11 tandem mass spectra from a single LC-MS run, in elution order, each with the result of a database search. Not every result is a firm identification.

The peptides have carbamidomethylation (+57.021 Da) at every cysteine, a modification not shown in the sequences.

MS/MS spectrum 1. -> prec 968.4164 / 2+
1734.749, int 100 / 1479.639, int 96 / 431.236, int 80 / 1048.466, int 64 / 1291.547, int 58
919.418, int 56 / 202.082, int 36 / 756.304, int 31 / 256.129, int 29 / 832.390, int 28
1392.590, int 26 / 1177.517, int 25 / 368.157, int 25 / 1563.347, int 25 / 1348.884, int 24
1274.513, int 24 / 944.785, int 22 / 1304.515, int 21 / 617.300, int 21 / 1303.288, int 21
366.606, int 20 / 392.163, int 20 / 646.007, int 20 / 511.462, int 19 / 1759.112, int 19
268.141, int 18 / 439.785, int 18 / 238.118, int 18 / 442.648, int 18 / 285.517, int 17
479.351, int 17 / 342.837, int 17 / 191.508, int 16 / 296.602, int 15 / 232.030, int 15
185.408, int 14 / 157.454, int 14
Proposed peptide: SNPSASTNEESSQADAGQR
Conf.: 99%
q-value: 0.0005
Peaks accounted for:
431.236	y4
617.300	y6
832.390	y8
919.418	y9
1048.466	y10
1177.517	y11
1291.547	y12
1392.590	y13
1479.639	y14
1734.749	y17
202.082	b2
1274.513	y12-NH3
368.157	b4-H2O
238.118	internal PSA-H2O
256.129	internal PSA

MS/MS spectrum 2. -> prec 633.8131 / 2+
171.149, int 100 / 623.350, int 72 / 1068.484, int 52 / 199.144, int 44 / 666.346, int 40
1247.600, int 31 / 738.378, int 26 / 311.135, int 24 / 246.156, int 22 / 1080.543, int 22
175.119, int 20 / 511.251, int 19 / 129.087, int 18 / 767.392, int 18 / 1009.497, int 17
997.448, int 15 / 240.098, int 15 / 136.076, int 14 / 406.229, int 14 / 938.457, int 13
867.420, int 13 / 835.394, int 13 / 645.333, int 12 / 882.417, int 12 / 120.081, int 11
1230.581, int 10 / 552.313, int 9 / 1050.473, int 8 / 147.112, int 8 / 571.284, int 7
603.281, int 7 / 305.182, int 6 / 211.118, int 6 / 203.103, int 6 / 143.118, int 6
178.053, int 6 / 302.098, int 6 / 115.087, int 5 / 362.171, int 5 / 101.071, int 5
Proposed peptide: VVADDTPYTSAK
Conf.: 99%
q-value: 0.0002
Peaks accounted for:
147.112	y1
305.182	y3
406.229	y4
666.346	y6
767.392	y7
882.417	y8
997.448	y9
1068.484	y10
199.144	b2
1050.473	y10-H2O
171.149	a2
302.098	internal ADD
362.171	internal TPY
136.076	Imm-Y
Probable second peptide in the scan: QQAAEGELYTR (2+), giving y1 175.119, y4 552.313, y6 738.378, y7 867.420, y8 938.457, y9 1009.497

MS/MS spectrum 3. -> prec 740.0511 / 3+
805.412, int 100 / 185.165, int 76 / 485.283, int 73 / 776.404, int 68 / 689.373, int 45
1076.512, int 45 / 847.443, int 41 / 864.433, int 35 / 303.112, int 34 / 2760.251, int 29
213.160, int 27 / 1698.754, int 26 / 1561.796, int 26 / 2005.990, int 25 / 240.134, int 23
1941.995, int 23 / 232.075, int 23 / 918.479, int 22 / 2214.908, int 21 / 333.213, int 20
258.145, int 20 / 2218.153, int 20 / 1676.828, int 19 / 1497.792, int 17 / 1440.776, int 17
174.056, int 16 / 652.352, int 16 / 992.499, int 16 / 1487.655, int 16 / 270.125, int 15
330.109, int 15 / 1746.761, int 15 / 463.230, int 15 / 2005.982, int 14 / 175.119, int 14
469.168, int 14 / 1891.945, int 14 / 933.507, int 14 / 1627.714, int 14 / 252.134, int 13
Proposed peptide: LVNSKDGPPTFEKPAM(ox)TIEK
Conf.: 90%
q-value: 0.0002
Peaks accounted for:
805.412	y7
933.507	y8
1561.796	y14
1676.828	y15
1891.945	y17
2005.990	y18
213.160	b2
258.145	y2-H2O
1440.776	y13-CH4SO
1497.792	y14-CH4SO
1941.995	y18-CH4SO
992.499	b10-NH3
185.165	a2
2218.153	precursor
252.134	internal GPP

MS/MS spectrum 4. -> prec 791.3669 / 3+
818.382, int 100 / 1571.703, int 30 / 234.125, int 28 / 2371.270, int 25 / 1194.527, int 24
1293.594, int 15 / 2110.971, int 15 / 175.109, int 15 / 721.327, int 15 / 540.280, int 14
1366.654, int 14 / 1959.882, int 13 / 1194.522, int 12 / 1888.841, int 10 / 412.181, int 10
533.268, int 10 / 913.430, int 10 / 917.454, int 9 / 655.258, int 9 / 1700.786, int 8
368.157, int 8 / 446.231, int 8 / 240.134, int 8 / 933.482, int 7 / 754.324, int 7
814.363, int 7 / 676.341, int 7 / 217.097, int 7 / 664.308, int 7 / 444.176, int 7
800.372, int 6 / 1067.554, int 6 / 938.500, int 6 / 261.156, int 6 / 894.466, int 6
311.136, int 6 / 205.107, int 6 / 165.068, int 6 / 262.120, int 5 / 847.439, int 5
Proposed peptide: NFPGAGEKPPTDEDVPGMSGGAGGK
Conf.: 90%
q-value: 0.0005
Peaks accounted for:
261.156	y3
533.268	y7
664.308	y8
721.327	y9
818.382	y10
917.454	y11
1571.703	y17
2110.971	y23
262.120	b2
800.372	y10-H2O
234.125	a2
412.181	internal PGAGE
540.280	internal PGAGEK
655.258	internal PPTDED

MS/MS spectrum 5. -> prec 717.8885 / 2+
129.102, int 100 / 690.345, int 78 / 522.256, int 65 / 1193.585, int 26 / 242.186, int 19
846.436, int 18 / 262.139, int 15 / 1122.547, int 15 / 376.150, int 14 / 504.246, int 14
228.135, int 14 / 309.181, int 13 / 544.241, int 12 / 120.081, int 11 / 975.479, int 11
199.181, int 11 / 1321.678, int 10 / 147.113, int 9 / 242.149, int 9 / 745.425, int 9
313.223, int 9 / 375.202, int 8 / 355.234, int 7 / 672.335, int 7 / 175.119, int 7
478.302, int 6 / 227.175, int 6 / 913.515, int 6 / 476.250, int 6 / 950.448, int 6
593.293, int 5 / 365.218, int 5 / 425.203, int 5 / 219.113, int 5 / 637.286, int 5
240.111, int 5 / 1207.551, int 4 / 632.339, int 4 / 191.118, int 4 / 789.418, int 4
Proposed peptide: LKAFEGVPAPYDK
Conf.: 99%
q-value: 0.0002
Peaks accounted for:
147.113	y1
262.139	y2
425.203	y3
522.256	y4
593.293	y5
690.345	y6
789.418	y7
846.436	y8
975.479	y9
1122.547	y10
1193.585	y11
1321.678	y12
242.186	b2
313.223	b3
745.425	b7
913.515	b9
129.102	y1-H2O
504.246	y4-H2O
672.335	y6-H2O
191.118	internal AF-CO
219.113	internal AF
365.218	internal VPAP
376.150	internal PYD
476.250	internal KAFE
544.241	internal PAPYD
120.081	Imm-F

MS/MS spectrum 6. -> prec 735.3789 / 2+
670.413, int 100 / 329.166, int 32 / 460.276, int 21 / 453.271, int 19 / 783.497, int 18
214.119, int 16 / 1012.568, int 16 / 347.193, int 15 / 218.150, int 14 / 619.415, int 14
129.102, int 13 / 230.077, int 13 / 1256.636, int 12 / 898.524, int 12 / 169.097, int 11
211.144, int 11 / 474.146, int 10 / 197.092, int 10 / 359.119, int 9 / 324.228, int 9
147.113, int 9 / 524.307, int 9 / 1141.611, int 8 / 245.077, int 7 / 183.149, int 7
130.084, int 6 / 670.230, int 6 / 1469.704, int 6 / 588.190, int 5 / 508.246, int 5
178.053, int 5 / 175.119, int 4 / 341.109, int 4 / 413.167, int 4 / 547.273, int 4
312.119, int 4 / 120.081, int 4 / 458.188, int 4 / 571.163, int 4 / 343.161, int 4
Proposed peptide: VNDENDIPIIEAK
Conf.: 99%
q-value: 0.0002
Peaks accounted for:
147.113	y1
218.150	y2
347.193	y3
460.276	y4
670.413	y6
783.497	y7
898.524	y8
1012.568	y9
1141.611	y10
1256.636	y11
214.119	b2
458.188	b4
129.102	y1-H2O
130.084	y1-NH3
197.092	b2-NH3
312.119	b3-NH3
670.230	b6-NH3
183.149	internal IP-CO
211.144	internal IP
230.077	internal ND
245.077	internal DE
324.228	internal IPI
341.109	internal NDE-H2O
343.161	internal NDI
359.119	internal NDE
453.271	internal PIIE
474.146	internal DEND
524.307	internal PIIEA

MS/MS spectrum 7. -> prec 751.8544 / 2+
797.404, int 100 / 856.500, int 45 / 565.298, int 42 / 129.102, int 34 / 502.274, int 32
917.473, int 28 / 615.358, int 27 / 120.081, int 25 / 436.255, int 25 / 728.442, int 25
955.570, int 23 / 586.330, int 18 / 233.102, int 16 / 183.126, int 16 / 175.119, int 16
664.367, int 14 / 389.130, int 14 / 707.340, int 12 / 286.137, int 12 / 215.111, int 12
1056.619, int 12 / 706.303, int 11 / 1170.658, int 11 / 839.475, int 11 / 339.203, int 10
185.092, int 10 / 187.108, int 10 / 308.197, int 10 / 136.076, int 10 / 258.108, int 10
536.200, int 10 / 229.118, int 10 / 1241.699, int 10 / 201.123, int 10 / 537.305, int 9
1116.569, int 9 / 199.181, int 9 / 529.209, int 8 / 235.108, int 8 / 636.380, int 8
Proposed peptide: FSDADVAPPLQEVD
Conf.: 60%
Close rivals: something unlisted (prob. 40%)
Peaks accounted for:
797.404	y7
235.108	b2
536.200	b5
706.303	b7
308.197	internal PPL
339.203	internal PLQ
389.130	internal SDAD
436.255	internal PPLQ
565.298	internal PPLQE
664.367	internal PPLQEV
120.081	Imm-F

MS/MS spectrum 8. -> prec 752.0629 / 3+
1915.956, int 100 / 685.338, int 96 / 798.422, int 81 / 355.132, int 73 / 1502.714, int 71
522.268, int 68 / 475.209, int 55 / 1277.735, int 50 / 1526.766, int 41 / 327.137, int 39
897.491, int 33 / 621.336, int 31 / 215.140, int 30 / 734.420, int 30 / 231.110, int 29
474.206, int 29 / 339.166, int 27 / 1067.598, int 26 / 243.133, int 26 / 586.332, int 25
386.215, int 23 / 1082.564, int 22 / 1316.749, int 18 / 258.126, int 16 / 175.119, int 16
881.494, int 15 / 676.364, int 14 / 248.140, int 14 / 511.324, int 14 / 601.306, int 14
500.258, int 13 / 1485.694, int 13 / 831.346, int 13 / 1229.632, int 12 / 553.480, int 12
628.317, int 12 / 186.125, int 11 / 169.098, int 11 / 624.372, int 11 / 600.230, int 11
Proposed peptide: QFETEVDKPLGLVLGQNPGGR
Conf.: 90%
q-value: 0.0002
Peaks accounted for:
175.119	y1
386.215	y4
500.258	y5
628.317	y6
685.338	y7
798.422	y8
897.491	y9
1067.598	y11
1277.735	y13
258.126	b2-H2O
831.346	b7-H2O
248.140	a2

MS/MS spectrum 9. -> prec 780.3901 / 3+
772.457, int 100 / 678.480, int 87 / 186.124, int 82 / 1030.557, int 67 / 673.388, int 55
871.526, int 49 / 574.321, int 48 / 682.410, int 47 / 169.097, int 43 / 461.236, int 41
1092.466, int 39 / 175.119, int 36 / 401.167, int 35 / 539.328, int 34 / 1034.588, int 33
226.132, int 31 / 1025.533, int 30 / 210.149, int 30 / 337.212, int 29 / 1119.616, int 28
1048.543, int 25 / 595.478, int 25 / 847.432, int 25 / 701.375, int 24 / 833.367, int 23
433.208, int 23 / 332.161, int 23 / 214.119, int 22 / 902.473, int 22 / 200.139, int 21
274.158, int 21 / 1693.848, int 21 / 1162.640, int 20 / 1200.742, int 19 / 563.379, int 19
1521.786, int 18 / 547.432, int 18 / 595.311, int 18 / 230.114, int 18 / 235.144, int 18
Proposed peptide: NVPAYTPSTDMGAYVVVINAEK
Conf.: 90%
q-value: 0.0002
Peaks accounted for:
461.236	y4
574.321	y5
673.388	y6
772.457	y7
871.526	y8
1034.588	y9
1162.640	y11
1693.848	y16
847.432	y16++
214.119	b2
186.124	a2
332.161	internal PAY
401.167	internal PSTD
433.208	internal PAYT

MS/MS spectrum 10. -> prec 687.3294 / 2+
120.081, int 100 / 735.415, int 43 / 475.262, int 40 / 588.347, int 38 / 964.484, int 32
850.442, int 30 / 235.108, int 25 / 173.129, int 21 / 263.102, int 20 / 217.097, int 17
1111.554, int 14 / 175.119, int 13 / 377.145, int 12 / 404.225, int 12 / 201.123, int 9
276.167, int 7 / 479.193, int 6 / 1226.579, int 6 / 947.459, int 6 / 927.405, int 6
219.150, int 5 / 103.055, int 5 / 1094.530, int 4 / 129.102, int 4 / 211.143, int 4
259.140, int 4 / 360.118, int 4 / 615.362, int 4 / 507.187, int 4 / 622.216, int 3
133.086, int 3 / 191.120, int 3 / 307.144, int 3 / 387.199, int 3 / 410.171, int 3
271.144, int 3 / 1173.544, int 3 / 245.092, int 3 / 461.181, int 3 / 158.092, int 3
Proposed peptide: FDFNDFLAQTR
Conf.: 99%
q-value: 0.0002
Peaks accounted for:
175.119	y1
276.167	y2
404.225	y3
475.262	y4
588.347	y5
735.415	y6
850.442	y7
964.484	y8
1111.554	y9
1226.579	y10
263.102	b2
410.171	b3
158.092	y1-NH3
259.140	y2-NH3
387.199	y3-NH3
947.459	y8-NH3
1094.530	y9-NH3
245.092	b2-H2O
507.187	b4-NH3
622.216	b5-NH3
235.108	a2
377.145	internal DFN
120.081	Imm-F

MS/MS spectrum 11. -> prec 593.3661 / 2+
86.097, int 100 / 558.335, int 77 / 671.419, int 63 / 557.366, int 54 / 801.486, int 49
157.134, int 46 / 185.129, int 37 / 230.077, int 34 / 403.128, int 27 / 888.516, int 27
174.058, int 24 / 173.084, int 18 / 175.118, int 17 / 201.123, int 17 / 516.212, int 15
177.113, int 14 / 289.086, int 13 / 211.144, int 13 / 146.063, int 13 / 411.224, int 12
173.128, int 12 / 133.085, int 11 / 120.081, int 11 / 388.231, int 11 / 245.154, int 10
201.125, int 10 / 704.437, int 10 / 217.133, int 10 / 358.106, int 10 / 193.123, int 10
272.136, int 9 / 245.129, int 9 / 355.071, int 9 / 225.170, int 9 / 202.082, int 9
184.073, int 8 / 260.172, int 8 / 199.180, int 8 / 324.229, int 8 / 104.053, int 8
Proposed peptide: ALISPFPLLSK
Conf.: 99%
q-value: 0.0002
Peaks accounted for:
557.366	y5
704.437	y6
801.486	y7
888.516	y8
185.129	b2
157.134	a2
324.229	internal PLL
86.097	Imm-L/I
120.081	Imm-F

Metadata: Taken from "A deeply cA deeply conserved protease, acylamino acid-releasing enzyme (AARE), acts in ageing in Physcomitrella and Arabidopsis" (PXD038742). The study examines the role of acylamino acid-releasing enzymes (AARE), proteases acting on oxidized proteins, in plant ageing in the moss Physcomitrella and in Arabidopsis. Proteomics here covers immunoprecipitations of Citrine-tagged PpAARE isoforms from Physcomitrella protonema to identify the tagged protein and its interaction partners, including other AARE isoforms. Protonema extracts; anti-GFP (GFP-Trap) immunoprecipitation of Citrine-tagged AARE; SDS-PAGE band excision or on-bead trypsin digestion, C18 StageTips; nanoLC-MS/MS on Orbitrap Q Exactive Plus; Mascot and MaxQuant label-free quantification. The sample: organism: Physcomitrella patens. The digesting enzyme was trypsin.